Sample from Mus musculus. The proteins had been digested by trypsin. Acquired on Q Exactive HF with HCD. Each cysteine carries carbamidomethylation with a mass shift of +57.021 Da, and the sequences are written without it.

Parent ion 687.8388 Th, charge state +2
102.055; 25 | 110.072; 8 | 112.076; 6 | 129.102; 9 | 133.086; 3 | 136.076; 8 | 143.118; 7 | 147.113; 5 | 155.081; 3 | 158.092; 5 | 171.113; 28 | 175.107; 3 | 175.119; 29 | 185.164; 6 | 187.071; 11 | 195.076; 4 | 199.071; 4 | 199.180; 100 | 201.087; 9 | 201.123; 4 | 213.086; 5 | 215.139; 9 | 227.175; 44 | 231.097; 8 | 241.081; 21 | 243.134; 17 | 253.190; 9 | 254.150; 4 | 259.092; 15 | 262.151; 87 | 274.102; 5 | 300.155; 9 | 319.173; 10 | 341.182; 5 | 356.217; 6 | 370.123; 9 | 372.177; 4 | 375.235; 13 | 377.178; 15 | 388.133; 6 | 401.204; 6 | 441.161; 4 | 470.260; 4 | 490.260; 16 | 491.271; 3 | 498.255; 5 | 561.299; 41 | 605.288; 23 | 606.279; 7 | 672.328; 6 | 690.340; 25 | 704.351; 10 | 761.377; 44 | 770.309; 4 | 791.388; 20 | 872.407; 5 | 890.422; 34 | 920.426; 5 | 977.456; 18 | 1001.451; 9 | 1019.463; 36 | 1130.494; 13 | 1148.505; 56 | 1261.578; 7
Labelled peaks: 175.12 = y1; 375.24 = y3; 561.30 = y5; 690.34 = y6; 761.38 = y7; 890.42 = y8; 1019.46 = y9; 1148.51 = y10; 1261.58 = y11; 227.18 = b2; 356.22 = b3; 158.09 = y1-NH3; 672.33 = y6-H2O; 872.41 = y8-H2O; 1001.45 = y9-H2O; 1130.49 = y10-H2O; 199.18 = a2; 187.07 = int EG; 201.09 = int EA; 201.12 = int TV; 213.09 = int ET-H2O; 215.14 = int LE-CO; 231.10 = int ET; 241.08 = int EE-H2O; 243.13 = int LE; 259.09 = int EE; 370.12 = int EEE-H2O; 372.18 = int LEE; 388.13 = int EEE; 102.06 = immonium E
Peptide call: LLEEEAEGETVR 99%
PTMs: none | Formula: C57H95N15O24 | Backbone bonds with an ion: 9 of 11 | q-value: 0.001 | Protein match: NACHT, LRR and PYD domains-containing protein 3 (Nlrp3, Q8R4B8) | Location: 531-542